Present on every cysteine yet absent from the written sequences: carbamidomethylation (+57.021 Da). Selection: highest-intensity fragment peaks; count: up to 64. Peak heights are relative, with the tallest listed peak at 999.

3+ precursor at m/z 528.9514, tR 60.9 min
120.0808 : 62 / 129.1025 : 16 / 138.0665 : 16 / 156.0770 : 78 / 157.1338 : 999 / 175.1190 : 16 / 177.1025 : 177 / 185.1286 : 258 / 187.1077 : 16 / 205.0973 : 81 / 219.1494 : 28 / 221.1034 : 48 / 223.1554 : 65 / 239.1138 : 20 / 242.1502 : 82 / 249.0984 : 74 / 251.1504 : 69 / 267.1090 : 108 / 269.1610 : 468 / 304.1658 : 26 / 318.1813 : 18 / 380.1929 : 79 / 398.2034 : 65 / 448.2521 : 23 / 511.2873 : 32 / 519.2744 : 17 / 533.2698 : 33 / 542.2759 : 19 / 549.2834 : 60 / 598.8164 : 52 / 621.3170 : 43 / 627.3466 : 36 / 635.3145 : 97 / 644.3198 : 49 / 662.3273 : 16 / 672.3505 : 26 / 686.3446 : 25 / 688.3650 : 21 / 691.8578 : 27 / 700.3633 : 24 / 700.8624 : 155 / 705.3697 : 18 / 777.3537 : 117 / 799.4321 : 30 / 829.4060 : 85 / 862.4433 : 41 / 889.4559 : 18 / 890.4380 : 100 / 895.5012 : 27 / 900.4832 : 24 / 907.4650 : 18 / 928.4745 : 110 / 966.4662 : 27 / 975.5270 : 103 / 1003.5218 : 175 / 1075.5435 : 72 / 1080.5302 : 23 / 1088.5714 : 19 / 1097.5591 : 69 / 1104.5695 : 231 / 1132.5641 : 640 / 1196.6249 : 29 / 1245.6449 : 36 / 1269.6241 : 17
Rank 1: ALGFVSDRDILEHI 0.99
Mods: none
Molecular formula: C71H113N19O22
Intensity explained: 55%
Bonds covered: 8 of 13
Protein match: DNA-directed RNA polymerase II subunit RPB2 (POLR2B, P30876)
Protein positions: 275-288
Protein's organism: Homo sapiens
Measured neutral mass: 1583.832 Da
Residues whose order the peaks leave open: A1-L2, S6-D7, R8-I10, H13-I14
Matched peaks:
  120.0808 immonium F
  157.1338 a2+
  177.1025 int. GF-CO
  185.1286 b2+
  187.1077 int. VS
  205.0973 int. GF
  239.1138 int. EH-CO
  242.1502 b3+
  249.0984 int. EH-H2O
  251.1504 y2-H2O+
  267.1090 int. EH
  269.1610 y2+
  304.1658 int. GFV
  318.1813 int. LGF
  380.1929 y3-H2O+
  398.2034 y3+
  448.2521 y7++
  511.2873 y4+
  549.2834 y9++
  598.8164 y10++
  672.3505 y11++
  691.8578 y12-H2O++
  700.8624 y12++
  895.5012 y7+
  1080.5302 y9-NH3+
  1097.5591 y9+
  1196.6249 y10+

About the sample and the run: The sample was sourced from Homo sapiens. Sample conditions: clinical group: histologically normal; time: adult; material: monocytes; extract: basic reversed-phase peptide fractionation; method: basic reversed-phase fractionation, LTQ Orbitrap Elite; fraction: 26. Fragment ions were generated by HCD.